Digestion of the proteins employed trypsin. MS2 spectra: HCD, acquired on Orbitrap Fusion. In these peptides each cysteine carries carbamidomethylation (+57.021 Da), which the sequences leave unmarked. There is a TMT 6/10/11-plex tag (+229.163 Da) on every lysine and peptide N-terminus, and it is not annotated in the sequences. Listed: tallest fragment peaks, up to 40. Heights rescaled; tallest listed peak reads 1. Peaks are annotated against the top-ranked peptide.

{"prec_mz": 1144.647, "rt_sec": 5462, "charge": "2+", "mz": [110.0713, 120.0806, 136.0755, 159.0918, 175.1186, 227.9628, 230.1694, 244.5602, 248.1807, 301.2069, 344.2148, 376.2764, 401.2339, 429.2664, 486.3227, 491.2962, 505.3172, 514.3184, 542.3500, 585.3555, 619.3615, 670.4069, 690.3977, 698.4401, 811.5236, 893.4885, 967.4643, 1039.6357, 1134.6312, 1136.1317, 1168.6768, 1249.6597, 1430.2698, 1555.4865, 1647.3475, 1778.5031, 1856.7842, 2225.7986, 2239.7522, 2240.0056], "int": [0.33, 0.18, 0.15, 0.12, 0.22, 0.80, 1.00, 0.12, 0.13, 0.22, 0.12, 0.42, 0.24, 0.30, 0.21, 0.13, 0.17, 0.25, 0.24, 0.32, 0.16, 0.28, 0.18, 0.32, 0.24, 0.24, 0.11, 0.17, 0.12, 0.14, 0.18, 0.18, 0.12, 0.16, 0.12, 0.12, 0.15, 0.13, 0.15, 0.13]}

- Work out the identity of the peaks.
  230.1694 [intact tag] | 344.2148 [b1] | 376.2764 [y1] | 401.2339 [b2] | 486.3227 [a3] | 514.3184 [b3] | 585.3555 [b4] | 698.4401 [b5] | 811.5236 [b6] | 893.4885 [y8] | 1039.6357 [b8] | 1136.1317 [parent-NH3++] | 1168.6768 [b9] | 1249.6597 [y11]

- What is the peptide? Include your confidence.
  NGIALLIDEVQTGGGSTGK, probability 99%

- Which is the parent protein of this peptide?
  (S)-3-amino-2-methylpropionate transaminase (Gabat, Q8MYV0), residues 306 to 324; number of other genes with the same peptide: 1.

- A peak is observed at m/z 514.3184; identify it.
  m/z 514.3184 is labelled b3, which refers to the first 3 residues (NGI), charge 1+.

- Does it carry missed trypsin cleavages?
  None.